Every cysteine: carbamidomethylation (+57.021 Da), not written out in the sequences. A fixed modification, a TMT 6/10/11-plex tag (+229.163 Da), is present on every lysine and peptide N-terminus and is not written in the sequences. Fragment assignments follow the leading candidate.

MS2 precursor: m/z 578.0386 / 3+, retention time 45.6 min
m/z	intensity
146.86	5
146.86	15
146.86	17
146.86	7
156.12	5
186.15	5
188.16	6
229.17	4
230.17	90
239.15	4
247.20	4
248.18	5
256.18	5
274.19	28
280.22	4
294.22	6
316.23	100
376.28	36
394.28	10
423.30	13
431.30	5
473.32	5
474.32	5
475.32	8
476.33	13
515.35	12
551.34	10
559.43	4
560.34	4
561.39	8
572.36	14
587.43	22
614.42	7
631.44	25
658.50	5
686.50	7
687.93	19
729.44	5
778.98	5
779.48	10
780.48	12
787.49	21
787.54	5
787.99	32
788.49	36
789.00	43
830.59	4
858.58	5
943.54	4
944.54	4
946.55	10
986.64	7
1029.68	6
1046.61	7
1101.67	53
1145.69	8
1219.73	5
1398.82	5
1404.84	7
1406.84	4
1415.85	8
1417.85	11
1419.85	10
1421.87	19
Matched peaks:
230.17,intact tag
294.22,b1²⁺
316.23,y3²⁺
376.28,y1
394.28,b3²⁺
515.35,y2-NH3
551.34,b6²⁺
559.43,a1
572.36,precursor-NH3³⁺
587.43,b1
614.42,y3-NH3
631.44,y3
658.50,a2
686.50,b2
729.44,y4-NH3
787.54,b3
830.59,a4
858.58,b4
986.64,b5
1046.61,y7
1101.67,b6
1145.69,y8
Shortlist: {"KVTAQDVRK": 0.99}
Mods: only the fixed ones | Elemental formula: C68[13C]12H141N18[15N]3O20 | Monoisotopic mass: 1731.0975 Da | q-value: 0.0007 | Residues the ladder does not order: V7-R8

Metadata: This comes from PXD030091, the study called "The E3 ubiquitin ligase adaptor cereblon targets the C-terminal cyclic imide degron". The study covers Homo sapiens and Bos taurus. Conditions of this sample: strain: MM.1S; material: cells. Cleavage enzyme: trypsin. Instrument: Orbitrap Fusion Lumos; fragmentation: HCD.